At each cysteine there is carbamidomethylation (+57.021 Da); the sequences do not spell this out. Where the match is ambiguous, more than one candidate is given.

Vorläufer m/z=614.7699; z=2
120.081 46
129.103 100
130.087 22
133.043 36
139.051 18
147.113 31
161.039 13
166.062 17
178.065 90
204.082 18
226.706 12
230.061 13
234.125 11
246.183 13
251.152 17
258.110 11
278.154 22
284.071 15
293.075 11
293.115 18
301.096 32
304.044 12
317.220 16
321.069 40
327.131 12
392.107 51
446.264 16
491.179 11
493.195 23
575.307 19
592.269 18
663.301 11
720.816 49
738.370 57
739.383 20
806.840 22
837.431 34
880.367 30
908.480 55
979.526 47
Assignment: CCAVYEEAVK [99%]
Modifications: only the fixed ones | Intensity explained: 48% | Order not shown by the fragments: none
Identified fragments:
129.103 y1-H2O
130.087 y1-NH3
133.043 a1
147.113 y1
246.183 y2
293.075 a2
317.220 y3
321.069 b2
392.107 b3
446.264 y4
491.179 b4
493.195 int. YEEA
575.307 y5
738.370 y6
837.431 y7
908.480 y8

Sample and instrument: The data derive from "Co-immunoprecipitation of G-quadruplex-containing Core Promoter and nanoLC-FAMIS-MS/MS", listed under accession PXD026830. Sample source (organism): Homo sapiens. Conditions of this sample: strain: HEK293T; material: nuclear extract; extract: pull-down with biotinylated G4-containing core promoter DNA; treatment: vehicle (DMSO). Digestion enzyme: trypsin. The fragmentation method was HCD, and the measurements were made on Orbitrap Exploris 480.